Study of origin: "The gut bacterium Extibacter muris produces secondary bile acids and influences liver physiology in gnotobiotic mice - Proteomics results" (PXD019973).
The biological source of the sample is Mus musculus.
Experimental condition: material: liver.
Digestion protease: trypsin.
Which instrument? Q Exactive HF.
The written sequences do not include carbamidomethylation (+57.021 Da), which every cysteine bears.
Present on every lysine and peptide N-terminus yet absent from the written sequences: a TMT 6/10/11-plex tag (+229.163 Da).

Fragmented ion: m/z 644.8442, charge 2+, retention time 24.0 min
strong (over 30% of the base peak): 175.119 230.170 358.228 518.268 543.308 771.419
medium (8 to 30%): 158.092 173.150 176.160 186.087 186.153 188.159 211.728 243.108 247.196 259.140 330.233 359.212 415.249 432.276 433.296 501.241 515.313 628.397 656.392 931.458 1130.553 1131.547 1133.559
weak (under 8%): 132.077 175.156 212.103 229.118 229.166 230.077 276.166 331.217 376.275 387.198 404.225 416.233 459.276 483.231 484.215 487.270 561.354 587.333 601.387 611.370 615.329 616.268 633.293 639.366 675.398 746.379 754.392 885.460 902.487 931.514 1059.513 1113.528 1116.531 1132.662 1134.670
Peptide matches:
  QGQIDNQTR	0.99
Calculated monoisotopic mass: 1287.6734 Da
Explained intensity: 69%
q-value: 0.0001
Protein: Spectrin alpha chain, non-erythrocytic 1 (Sptan1, P16546)
Protein positions: 1046-1054
Species: Mus musculus
Residues the ladder does not order: none
Ions assigned: 230.170: intact tag, 518.268: y4, 543.308: b3, 175.119: y1, 771.419: b5, 358.228: b1, 330.233: a1, 931.458: y8, 158.092: y1-NH3, 515.313: a3, 415.249: b2, 501.241: y4-NH3, 656.392: b4, 186.087: int(GQ), 243.108: int(NQ), 628.397: a4, 259.140: y2-NH3, 276.166: y2, 885.460: b6, 633.293: y5, 404.225: y3, 387.198: y3-NH3, 639.366: b4-NH3, 746.379: y6, 230.077: int(DN), 754.392: b5-NH3, 229.118: int(ID), 616.268: y5-NH3